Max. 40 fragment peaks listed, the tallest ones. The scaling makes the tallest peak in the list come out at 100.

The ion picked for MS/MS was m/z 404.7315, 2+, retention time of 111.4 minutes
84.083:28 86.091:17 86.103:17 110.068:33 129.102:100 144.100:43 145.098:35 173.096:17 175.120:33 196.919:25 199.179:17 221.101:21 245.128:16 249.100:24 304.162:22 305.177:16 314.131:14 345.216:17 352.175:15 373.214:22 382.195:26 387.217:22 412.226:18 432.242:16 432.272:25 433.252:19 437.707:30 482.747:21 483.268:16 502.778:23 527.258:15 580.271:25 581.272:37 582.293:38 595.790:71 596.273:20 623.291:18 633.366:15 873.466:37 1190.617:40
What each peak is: none made
Best hit: no reliable match

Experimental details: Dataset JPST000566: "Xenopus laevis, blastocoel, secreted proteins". Origin (species): Xenopus laevis. The peptides result from digestion with trypsin.